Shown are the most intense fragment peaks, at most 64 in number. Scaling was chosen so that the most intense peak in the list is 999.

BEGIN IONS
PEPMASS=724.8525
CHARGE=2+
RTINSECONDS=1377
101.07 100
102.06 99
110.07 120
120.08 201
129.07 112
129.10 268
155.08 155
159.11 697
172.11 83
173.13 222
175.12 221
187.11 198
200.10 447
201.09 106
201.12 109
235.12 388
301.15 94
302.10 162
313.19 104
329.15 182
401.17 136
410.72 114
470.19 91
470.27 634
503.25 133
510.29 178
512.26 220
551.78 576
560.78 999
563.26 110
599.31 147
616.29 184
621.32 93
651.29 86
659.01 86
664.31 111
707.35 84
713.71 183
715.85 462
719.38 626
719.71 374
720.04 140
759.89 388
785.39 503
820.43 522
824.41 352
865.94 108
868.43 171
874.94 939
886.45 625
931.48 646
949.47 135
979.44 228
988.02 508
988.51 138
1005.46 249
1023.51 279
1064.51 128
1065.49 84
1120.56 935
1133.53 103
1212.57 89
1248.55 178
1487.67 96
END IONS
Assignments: y1 (175.12) | y4 (470.27) | y5 (599.31) | y6 (785.39) | y7 (886.45) | y8 (1023.51) | y8++ (512.26) | y9 (1120.56) | y9++ (560.78) | b2 (129.07) | b3 (200.10) | b4 (329.15) | b6 (563.26) | b7 (664.31) | b9 (979.44) | y7-H2O (868.43) | y8-H2O++ (503.25) | y9-H2O++ (551.78) | y10-H2O++ (616.29) | a2 (101.07) | a3 (172.11) | a4 (301.15) | parent-H2O++ (715.85) | internal AE (201.09) | internal PH (235.12) | internal PHTWE (651.29) | E immonium (102.06) | H immonium (110.07)
Assignment: AGAEPHTWEPTPR
Confidence: 0.99
PTMs: none; Theoretical neutral mass: 1447.6844 Da; Bond coverage: 9 of 12; Source protein: Zinc transport system substrate-binding protein (SAMN02745219_02043, A0A1M6HM04); Location: 64-76; Measured neutral mass: 1447.690 Da; Specificity: one end was not made by the enzyme; Stretches of unproven order: A1-G2, P10-P12

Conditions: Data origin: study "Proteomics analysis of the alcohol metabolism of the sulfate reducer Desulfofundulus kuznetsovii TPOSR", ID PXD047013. The sample analysed here came from Desulfofundulus sp. TPOSR. Experimental condition: strain: TPOSR (DSM 110707); genome: GCF_011393055.1; material: cells; treatment: lactate (20 mM) as electron donor; time: mid-exponential phase. The proteins had been digested by trypsin. MS2 spectra: HCD, acquired on Orbitrap Exploris 480.